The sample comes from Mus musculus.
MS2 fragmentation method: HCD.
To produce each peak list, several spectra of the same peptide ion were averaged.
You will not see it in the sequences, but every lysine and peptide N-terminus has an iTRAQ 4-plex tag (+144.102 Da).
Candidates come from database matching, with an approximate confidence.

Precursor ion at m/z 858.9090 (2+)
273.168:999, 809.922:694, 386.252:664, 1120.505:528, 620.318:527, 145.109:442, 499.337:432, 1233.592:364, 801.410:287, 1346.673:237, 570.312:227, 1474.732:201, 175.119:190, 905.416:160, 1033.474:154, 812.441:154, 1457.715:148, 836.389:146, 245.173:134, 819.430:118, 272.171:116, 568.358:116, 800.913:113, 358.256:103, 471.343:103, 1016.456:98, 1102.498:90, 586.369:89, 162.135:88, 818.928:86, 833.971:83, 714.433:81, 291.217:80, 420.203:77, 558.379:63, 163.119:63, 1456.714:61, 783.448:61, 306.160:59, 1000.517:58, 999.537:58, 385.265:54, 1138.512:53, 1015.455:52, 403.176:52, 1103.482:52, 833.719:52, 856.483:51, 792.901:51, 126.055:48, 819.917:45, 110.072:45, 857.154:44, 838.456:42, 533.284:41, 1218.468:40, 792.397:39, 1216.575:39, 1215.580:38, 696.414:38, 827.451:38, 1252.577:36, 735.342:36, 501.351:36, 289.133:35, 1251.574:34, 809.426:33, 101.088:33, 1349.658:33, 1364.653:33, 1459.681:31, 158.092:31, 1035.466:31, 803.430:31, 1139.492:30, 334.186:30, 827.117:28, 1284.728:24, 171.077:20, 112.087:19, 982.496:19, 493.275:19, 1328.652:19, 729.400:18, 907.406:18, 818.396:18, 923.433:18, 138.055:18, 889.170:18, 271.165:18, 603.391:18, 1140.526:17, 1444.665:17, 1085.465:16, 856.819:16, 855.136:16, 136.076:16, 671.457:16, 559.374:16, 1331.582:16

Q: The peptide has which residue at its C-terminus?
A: R, that is, arginine.

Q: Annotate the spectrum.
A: Imm-R-NH3 = 112.087; cleaved tag = 145.109; y1-NH3 = 158.092; y1 = 175.119; a1 = 245.173; b1 = 273.168; y2-NH3 = 289.133; y2 = 306.160; a2 = 358.256; b2 = 386.252; y3-NH3 = 403.176; y3 = 420.203; a3 = 471.343; b3 = 499.337; y4 = 533.284; a4 = 558.379; a4 isotope = 559.374; b4-H2O = 568.358; b4 = 586.369; y5 = 620.318; b5-H2O = 696.414; b5 = 714.433; y6 = 735.342; b6-H3PO4 = 783.448; p-H3PO4++ = 809.922; y7-H2O = 818.396; y7 = 836.389; y8-H3PO4 = 905.416; b7 = 982.496; b8-H3PO4 = 999.537; y9-H3PO4 = 1033.474; y10-H3PO4 = 1120.505; y10 = 1218.468; y11-H3PO4 = 1233.592; y11 = 1331.582; y12-H3PO4 = 1346.673; y12 = 1444.665

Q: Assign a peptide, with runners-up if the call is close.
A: QILSQS[+79.9663]TDSLNMR, probability 0.98

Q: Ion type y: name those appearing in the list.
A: y1, y2, y3, y4, y5, y6, y7, y10, y11 and y12.

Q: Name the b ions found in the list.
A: b1, b2, b3, b4, b5 and b7.

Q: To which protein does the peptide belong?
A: Rho guanine nucleotide exchange factor 2 (Arhgef2, Q60875), residues 169 to 181.